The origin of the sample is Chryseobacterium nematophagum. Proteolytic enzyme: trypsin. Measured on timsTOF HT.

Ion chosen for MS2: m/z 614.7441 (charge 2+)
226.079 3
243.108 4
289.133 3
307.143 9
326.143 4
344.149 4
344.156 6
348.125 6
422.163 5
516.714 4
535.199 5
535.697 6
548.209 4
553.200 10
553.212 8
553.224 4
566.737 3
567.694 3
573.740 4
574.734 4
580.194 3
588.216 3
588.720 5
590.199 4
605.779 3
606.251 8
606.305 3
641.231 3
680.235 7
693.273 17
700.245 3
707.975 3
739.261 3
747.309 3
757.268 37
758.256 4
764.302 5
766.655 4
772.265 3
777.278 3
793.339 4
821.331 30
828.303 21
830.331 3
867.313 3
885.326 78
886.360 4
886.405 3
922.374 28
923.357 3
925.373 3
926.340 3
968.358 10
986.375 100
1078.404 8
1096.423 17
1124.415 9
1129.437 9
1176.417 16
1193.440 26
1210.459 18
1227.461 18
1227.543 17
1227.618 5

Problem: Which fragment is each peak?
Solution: 307.143 = y(2), 553.212 = y(4), 700.245 = y(5), 757.268 = y(6), 828.303 = y(7), 885.326 = y(8), 986.375 = y(9), 243.108 = b(2), 344.156 = b(3), 289.133 = y(2)-H2O, 535.199 = y(4)-H2O, 693.273 = y(6)-CH4SO, 739.261 = y(6)-H2O, 764.302 = y(7)-CH4SO, 821.331 = y(8)-CH4SO, 867.313 = y(8)-H2O, 922.374 = y(9)-CH4SO, 968.358 = y(9)-H2O, 1096.423 = y(10)-H2O, 226.079 = b(2)-NH3, 326.143 = b(3)-H2O

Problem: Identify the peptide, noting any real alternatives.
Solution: NQTGAGM[Oxidation]MDC[Carbamidomethyl]K
Estimated confidence: 98%

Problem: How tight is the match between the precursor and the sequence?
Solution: Error +4.4 ppm vs. calculated m/z 614.7414.

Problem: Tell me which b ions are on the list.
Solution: b2 and b3.